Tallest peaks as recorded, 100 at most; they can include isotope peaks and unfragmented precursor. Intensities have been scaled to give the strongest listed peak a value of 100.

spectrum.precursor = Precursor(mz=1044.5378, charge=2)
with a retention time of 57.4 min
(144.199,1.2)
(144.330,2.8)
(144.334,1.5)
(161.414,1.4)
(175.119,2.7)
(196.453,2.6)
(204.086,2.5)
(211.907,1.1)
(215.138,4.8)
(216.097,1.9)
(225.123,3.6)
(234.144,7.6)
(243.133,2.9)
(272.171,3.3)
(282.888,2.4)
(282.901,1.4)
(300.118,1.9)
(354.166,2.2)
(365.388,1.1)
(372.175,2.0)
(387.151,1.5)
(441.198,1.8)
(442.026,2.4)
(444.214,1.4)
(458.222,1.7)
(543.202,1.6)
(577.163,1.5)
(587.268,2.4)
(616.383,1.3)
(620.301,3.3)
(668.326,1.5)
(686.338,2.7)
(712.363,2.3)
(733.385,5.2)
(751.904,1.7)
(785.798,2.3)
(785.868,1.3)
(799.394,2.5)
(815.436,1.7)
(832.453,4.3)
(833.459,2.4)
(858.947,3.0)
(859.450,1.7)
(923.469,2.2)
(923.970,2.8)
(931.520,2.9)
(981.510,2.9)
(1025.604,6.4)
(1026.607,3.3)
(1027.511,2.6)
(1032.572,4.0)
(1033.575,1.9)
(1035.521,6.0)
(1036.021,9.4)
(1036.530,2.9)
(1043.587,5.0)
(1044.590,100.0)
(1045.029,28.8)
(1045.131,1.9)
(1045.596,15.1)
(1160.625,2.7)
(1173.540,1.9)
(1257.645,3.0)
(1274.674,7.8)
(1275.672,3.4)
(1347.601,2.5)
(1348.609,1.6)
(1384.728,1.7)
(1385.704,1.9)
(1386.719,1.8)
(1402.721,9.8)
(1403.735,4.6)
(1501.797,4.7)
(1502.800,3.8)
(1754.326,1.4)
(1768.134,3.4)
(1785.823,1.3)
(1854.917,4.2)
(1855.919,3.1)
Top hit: ELESQVQNQTVVLRDDSK [very likely, 90%]
Error: +5.5 ppm; Matched intensity: 39%; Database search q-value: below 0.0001; Measured neutral mass: 2087.061 Da
Ion assignments:
234.144	y(2) +SK
620.301	y(5) +RDD
733.385	y(6) +L
832.453	y(7) +V
931.520	y(8) +V
1032.572	y(9) +T
1160.625	y(10) +Q
1274.674	y(11) +N
1402.721	y(12) +Q
1501.797	y(13) +V
815.436	y(14)++ +Q
858.947	y(15)++ +S
923.469	y(16)++ +E
243.133	b(2) +EL
372.175	b(3) +E
587.268	b(5) +SQ
686.338	b(6) +V
1854.917	b(16)
1257.645	y(11)-NH3
1384.728	y(12)-H2O
1385.704	y(12)-NH3
225.123	b(2)-H2O
354.166	b(3)-H2O
441.198	b(4)-H2O
668.326	b(6)-H2O
215.138	a(2)
1035.521	precursor-H2O++
1036.021	precursor-NH3++
216.097	int(SQ)
458.222	int(LESQ)
833.459	y(7) isotope
859.450	y(15)++ isotope
923.970	y(16)++ isotope
1033.575	y(9) isotope
1036.530	precursor-NH3++ isotope
1275.672	y(11) isotope
1386.719	y(12)-NH3 isotope
1403.735	y(12) isotope
1502.800	y(13) isotope
1855.919	b(16) isotope

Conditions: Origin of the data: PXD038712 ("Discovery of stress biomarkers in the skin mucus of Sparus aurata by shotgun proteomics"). Origin (species): Sparus aurata. The sample: material: skin mucus; treatment: hypoxia. Protein digestion was performed with trypsin. Instrument for these spectra: Q Exactive.